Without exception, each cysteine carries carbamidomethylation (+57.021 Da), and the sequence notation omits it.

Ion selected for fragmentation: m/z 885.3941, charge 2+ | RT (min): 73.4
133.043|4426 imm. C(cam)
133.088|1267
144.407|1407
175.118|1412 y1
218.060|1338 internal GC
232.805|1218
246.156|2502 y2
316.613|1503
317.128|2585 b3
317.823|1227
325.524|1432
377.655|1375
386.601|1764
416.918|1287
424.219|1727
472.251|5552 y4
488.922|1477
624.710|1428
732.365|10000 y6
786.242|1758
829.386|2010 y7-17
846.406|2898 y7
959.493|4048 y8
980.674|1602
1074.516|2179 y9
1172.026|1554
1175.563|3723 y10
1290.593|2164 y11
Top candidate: VGCYDTDLNPYPEAR
Est. probability: 0.99
Mods: only the fixed ones
Chemical formula: C76H112N20O27S
Error: +0.6 ppm
Matched intensity: 67%
Bond coverage: 10 of 14
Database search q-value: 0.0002
Taxon: Sparus aurata
Neutral mass: 1768.774 Da
Order taken from the database: V1-C3, P10-Y11, P12-E13

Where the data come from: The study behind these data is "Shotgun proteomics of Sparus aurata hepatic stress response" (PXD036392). This sample is of Sparus aurata origin. Sample details: material: liver; trial: net handling; time: 45 days. Proteins were proteolysed with trypsin. The instrument was Q Exactive.